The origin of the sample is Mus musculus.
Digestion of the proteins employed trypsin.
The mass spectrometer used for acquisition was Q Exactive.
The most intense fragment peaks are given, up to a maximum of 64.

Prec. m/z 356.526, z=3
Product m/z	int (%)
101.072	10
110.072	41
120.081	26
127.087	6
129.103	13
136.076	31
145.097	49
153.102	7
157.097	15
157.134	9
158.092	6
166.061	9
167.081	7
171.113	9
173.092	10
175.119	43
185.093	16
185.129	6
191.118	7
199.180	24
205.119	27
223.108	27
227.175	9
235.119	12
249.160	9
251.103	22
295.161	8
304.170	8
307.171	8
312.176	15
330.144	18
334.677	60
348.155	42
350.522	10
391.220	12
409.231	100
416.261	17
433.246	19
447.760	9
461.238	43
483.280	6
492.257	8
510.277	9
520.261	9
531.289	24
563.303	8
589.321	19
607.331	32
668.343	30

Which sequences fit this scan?
PSYLPTPHR
Chance of being right: 99%

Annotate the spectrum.
* 110.072 = immonium H
* 136.076 = immonium Y
* 157.097 = a2
* 158.092 = y1-NH3
* 167.081 = b2-H2O
* 175.119 = y1
* 185.093 = b2
* 205.119 = y3++
* 223.108 = internal SY-CO
* 235.119 = internal PH
* 251.103 = internal SY
* 295.161 = y5-H2O++
* 304.170 = y5++
* 312.176 = y2
* 330.144 = b3-H2O
* 348.155 = b3
* 350.522 = precursor-H2O+++
* 391.220 = y3-H2O
* 409.231 = y3
* 433.246 = a4
* 461.238 = b4
* 510.277 = y4
* 589.321 = y5-H2O
* 607.331 = y5

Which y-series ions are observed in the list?
y1, y2, y3, y4 and y5.